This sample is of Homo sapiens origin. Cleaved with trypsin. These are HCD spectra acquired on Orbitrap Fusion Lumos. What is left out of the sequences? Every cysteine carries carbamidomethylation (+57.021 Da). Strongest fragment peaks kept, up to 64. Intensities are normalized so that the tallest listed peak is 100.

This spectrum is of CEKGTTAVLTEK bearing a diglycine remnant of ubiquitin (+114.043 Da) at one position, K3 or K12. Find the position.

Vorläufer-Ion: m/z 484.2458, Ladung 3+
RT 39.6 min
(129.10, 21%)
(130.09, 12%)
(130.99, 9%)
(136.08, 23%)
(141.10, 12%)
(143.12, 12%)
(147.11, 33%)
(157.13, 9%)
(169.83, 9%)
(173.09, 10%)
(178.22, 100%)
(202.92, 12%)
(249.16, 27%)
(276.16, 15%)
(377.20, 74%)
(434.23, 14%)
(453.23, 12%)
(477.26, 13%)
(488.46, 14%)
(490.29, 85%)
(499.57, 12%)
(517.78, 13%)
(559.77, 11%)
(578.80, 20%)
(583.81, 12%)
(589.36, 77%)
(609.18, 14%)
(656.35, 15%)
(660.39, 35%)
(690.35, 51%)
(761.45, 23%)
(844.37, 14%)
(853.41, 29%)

The site of modification is K3; the peptide is CEK[GG]GTTAVLTEK. y3+ at 377.20, y4+ at 490.29 and y5+ at 589.36 can be matched with the modification on K3, but not with it on K12.

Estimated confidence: 0.99
Peak assignments: 129.10: y1-H2O+ | 130.09: y1-NH3+ | 147.11: y1+ | 173.09: internal TA | 276.16: y2+ | 377.20: y3+ | 490.29: y4+ | 589.36: y5+ | 660.39: y6+ | 761.45: y7+ | 844.37: b7-H2O+